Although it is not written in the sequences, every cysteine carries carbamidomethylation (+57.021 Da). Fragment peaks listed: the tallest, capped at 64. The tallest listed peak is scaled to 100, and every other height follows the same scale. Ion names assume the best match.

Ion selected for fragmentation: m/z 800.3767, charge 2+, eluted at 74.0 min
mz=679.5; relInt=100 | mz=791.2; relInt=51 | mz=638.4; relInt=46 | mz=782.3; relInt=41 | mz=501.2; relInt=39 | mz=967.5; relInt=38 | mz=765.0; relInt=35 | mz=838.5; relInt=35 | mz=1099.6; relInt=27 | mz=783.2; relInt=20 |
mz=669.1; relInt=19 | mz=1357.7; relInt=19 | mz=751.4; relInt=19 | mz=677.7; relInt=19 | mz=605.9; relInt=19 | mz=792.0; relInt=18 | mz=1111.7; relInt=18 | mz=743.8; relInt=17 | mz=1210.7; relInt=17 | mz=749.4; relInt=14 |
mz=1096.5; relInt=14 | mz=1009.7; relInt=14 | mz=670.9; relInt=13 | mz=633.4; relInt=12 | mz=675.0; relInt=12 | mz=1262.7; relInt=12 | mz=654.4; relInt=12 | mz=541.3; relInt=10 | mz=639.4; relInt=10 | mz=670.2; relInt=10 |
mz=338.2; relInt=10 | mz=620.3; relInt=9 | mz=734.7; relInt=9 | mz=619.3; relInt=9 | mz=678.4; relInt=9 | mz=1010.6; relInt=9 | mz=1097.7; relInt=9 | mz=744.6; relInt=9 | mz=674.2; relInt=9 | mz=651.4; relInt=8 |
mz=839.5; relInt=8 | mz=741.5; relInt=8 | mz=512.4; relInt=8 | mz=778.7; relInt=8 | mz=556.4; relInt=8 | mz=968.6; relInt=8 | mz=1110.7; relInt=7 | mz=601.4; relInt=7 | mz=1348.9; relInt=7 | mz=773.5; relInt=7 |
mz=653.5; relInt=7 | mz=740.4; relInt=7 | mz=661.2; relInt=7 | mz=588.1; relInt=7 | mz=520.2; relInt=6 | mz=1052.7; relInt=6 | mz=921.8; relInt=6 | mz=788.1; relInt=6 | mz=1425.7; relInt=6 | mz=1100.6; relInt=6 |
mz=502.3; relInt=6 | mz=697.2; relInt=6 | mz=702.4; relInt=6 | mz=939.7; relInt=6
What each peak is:
- y2, 338.2
- y3, 501.2
- y3 isotope, 502.3
- y9(2+), 605.9
- b5, 633.4
- y4, 638.4
- y4 isotope, 639.4
- y10(2+), 679.5
- y11(2+), 743.8
- y5, 751.4
- precursor-H2O(2+), 791.2
- y6, 838.5
- y6 isotope, 839.5
- y7, 967.5
- y7 isotope, 968.6
- y8, 1096.5
- y8 isotope, 1097.7
- b9, 1099.6
- b9 isotope, 1100.6
- y9, 1210.7
- b10, 1262.7
- y10, 1357.7
- b11, 1425.7
Rank 1: IEFNEESLHYYR
Reliability: 99%
Mods: none; Monoisotopic mass: 1598.7365 Da; Bond coverage: 11 of 11; Precursor neutral mass: 1598.739 Da

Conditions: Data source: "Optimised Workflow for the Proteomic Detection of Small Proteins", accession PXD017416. Material from Bacillus subtilis subsp. subtilis str. 168 was analysed. Recorded for this sample: strain: 168 trp+; material: cells; extract: trypsin digest; method: LTQ Orbitrap Elite, CID. Protease: trypsin. Fragmentation method: CID. Fragment tolerance: 0.5 m/z.